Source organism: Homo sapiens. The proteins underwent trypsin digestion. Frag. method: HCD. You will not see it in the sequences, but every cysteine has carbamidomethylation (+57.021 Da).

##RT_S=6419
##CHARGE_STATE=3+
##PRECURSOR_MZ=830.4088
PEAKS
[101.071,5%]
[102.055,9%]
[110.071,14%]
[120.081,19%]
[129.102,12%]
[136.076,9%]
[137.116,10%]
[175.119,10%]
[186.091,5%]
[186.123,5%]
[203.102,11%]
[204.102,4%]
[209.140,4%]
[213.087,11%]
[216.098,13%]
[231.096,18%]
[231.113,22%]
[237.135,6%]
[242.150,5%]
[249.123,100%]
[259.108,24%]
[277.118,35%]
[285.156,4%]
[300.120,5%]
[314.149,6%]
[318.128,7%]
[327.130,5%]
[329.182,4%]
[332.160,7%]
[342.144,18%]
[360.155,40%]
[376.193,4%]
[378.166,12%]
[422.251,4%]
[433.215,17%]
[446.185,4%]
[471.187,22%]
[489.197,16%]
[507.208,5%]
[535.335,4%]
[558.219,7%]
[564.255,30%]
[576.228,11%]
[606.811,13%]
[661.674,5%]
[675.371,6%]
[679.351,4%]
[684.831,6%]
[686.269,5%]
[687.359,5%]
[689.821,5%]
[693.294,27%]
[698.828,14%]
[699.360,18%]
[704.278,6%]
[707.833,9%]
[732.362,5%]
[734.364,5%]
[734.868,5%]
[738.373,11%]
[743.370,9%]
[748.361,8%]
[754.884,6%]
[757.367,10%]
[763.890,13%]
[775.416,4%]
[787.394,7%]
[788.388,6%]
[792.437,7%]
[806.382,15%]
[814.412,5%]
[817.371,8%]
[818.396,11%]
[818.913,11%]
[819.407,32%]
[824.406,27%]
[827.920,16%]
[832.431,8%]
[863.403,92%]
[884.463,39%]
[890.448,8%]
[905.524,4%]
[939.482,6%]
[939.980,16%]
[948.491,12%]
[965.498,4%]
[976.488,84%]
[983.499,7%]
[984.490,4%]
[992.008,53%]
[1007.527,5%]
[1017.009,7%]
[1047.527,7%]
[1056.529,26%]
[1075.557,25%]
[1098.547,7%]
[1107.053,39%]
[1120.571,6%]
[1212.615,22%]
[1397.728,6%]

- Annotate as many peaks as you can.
  101.07 [immonium Q]; 102.06 [a1+]; 110.07 [immonium H]; 120.08 [immonium F]; 175.12 [y1+]; 186.12 [internal-GK]; 203.10 [internal-TE-CO]; 209.14 [internal-HV-CO]; 213.09 [internal-TE-H2O]; 216.10 [internal-SQ]; 231.10 [internal-TE]; 237.14 [internal-HV]; 242.15 [internal-QL]; 249.12 [a2+]; 259.11 [b2-H2O+]; 277.12 [b2+]; 300.12 [internal-TES-H2O]; 318.13 [internal-TES]; 329.18 [internal-SQL]; 360.16 [b3-H2O+]; 376.19 [y3+]; 378.17 [b3+]; 422.25 [internal-GKHV]; 433.22 [y4+]; 446.19 [internal-TESQ]; 489.20 [b4-H2O+]; 507.21 [b4+]; 564.26 [y5+]; 576.23 [b5-H2O+]; 606.81 [y11++]; 693.29 [y6+]; 698.83 [b12-H2O++]; 707.83 [b12++]; 738.37 [y20+++]; 748.36 [b13-H2O++]; 754.88 [y14-H2O++]; 757.37 [b13++]; 763.89 [y14++]; 787.39 [y21+++]; 806.38 [y7+]; 817.37 [b7-H2O+]; 818.91 [y15-H2O++]; 819.41 [y15-NH3++]; 824.41 [p-H2O+++]; 827.92 [y15++]; 863.40 [y8+]; 884.46 [y16++]; 890.45 [b16-NH3++]; 939.48 [y17-H2O++]; 939.98 [y17-NH3++]; 948.49 [y17++]; 976.49 [y9+]; 983.50 [y18-NH3++]; 992.01 [y18++]; 1047.53 [y19-H2O++]; 1056.53 [y19++]; 1075.56 [y10+]; 1098.55 [y20-NH3++]; 1107.05 [y20++]; 1212.62 [y11+]; 1397.73 [y13+]

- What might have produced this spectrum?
  EFTESQLQEGKHVIGLQ(deam)MGSNR
Assignment confidence: 99%